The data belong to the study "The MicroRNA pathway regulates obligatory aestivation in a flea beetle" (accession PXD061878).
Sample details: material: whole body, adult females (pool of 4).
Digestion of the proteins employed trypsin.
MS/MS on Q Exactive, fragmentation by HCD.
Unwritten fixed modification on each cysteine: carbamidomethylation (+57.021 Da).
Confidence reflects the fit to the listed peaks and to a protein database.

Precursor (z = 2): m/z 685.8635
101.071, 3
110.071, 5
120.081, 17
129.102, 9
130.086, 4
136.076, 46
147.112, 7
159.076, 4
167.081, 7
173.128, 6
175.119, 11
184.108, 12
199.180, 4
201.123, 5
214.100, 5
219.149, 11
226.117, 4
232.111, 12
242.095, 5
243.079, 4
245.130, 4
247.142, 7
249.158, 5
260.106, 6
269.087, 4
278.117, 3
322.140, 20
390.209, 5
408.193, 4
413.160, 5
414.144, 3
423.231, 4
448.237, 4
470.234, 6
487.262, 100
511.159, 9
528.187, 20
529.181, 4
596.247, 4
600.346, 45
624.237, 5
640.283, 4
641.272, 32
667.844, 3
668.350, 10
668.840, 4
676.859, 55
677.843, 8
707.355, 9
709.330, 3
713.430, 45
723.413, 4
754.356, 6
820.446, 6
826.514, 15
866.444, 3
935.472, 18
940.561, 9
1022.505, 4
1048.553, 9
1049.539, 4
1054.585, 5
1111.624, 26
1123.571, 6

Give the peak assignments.
175.119 is y1 +R; 390.209 is y4 +GGT; 487.262 is y5 +P; 600.346 is y6 +I; 713.430 is y7 +I; 826.514 is y8 +L; 940.561 is y9 +N; 1111.624 is y11 +GN; 260.106 is b2 +QM; 470.234 is y5-NH3; 242.095 is b2-H2O; 243.079 is b2-NH3; 413.160 is b4-H2O; 414.144 is b4-NH3; 528.187 is b5-NH3; 640.283 is b6-H2O; 641.272 is b6-NH3; 754.356 is b7-NH3; 101.071 is a1; 232.111 is a2; 676.859 is precursor-H2O++

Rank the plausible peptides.
1. QMGNNLIIPGGTR 0.99
Apparently also in the isolation window: TGYIDLSTATAEK, charge 2, m/z 685.35; its peaks: 147.112 is y1; 159.076 is b2; 322.140 is b3; 448.237 is y4; 707.355 is y7; 820.446 is y8; 935.472 is y9; 1048.553 is y10